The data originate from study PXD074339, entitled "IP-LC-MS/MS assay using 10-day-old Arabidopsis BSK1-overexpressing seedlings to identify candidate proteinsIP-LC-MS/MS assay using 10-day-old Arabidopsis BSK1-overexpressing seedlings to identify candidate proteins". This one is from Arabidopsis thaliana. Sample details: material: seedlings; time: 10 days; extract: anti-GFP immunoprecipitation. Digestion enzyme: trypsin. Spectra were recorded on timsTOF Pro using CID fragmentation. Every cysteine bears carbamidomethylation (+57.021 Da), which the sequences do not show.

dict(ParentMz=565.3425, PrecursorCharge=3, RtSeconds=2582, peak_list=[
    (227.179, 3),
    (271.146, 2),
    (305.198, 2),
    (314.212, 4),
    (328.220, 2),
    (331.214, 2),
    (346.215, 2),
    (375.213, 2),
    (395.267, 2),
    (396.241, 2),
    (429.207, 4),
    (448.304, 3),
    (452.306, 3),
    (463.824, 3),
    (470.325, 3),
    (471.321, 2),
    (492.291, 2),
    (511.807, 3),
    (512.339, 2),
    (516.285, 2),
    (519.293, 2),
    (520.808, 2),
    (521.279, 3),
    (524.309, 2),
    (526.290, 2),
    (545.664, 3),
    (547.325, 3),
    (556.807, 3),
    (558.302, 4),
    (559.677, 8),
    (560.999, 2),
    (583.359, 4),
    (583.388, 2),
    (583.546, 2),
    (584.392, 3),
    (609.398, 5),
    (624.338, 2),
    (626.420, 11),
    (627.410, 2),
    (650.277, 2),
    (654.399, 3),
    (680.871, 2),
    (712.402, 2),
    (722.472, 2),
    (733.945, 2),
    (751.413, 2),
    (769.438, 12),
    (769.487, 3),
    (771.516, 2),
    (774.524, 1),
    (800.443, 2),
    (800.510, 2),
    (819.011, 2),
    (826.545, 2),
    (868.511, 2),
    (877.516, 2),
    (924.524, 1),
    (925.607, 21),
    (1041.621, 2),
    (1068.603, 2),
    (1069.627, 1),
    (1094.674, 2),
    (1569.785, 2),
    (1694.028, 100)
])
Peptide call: RALLEADVSLPVVRR, probability 90%
PTMs: none
Backbone bonds with an ion: 7 of 14
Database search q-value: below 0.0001
Precursor neutral mass: 1693.006 Da
Assignments: [(305.198, "y5-NH3^2"), (331.214, "y2"), (511.807, "y9-H2O^2"), (512.339, "y4-NH3"), (520.808, "y9^2"), (526.290, "b10-NH3^2"), (547.325, "y10-H2O^2"), (559.677, "precursor-NH3^3"), (583.359, "b5"), (609.398, "y5-NH3"), (626.420, "y5"), (654.399, "b6"), (722.472, "y6-NH3"), (733.945, "y13^2"), (751.413, "b7-H2O"), (769.438, "b7"), (826.545, "y7"), (868.511, "b8"), (925.607, "y8"), (1068.603, "b10"), (1694.028, "precursor")]